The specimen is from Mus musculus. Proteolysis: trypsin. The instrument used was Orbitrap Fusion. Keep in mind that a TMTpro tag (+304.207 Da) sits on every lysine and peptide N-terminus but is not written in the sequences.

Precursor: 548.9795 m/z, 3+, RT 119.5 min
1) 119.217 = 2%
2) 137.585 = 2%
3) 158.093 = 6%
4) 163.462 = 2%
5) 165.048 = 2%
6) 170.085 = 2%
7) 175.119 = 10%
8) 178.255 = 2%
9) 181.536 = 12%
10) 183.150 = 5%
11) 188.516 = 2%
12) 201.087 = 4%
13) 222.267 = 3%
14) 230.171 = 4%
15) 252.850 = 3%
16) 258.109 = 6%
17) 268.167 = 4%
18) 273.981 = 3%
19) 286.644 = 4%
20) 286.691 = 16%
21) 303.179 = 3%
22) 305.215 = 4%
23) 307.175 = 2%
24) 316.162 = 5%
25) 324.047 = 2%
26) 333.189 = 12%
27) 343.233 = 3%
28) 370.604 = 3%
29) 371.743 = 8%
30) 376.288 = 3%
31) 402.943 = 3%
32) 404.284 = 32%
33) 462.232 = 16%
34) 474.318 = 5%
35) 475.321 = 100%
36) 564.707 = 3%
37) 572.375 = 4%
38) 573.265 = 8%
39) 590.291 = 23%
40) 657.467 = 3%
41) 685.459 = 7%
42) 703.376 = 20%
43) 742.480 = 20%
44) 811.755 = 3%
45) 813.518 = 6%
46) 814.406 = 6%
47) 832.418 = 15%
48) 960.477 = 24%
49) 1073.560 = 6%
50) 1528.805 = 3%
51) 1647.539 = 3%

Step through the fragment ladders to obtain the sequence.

The precursor sits at m/z 548.9795 with charge 3+, so the neutral mass is 1643.917 Da.

Here is the y series, read from the C-terminus and starting from water plus a proton (19.018):
y1 175.119: +156.101 = R
y3 333.189: +158.070 = a gap that fits A + S, or G + T (order open)
y4 462.232: +129.043 = E
y5 590.291: +128.059 = Q
y6 703.376: +113.085 = L/I
y7 832.418: +129.042 = E
y? 960.477: +128.059 = a gap that fits Q, or A + G (order open)
y? 1073.560: +113.083 = L/I
Taking the last y ion from MH+ leaves 571.36 = a stretch of undetermined residues

b ladder from the N-terminus, baseline proton = 1.007:
b1 404.284: +403.277 = V with the terminal +304.21
b2 475.321: +71.037 = A
b3 572.375: +97.054 = P
b4 685.459: +113.084 = L/I
b5 742.480: +57.021 = G
b6 813.518: +71.038 = A

Sequence with mass gaps: VAPLGAELQE[158.070 Da]R. L is written for L/I.

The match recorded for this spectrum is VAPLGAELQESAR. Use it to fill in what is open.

Gap 158.070 -> SA (158.069)
The peptide's calculated mass is 1643.917 Da.

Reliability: 0.99
Annotation:
b2: 475.321
b1: 404.284
y9: 960.477
y5: 590.291
b5: 742.480
y6: 703.376
y4: 462.232
y7: 832.418
y3: 333.189
y1: 175.119
y5-17: 573.265
b4: 685.459
b6: 813.518
y1-17: 158.093
y7-18: 814.406
y10: 1073.560
int(QE): 258.109
y3-17: 316.162
cleaved tag: 305.215
int(PLG): 268.167
y5-18^2: 286.644
int(AE): 201.087
b3: 572.375
a1: 376.288
a4: 657.467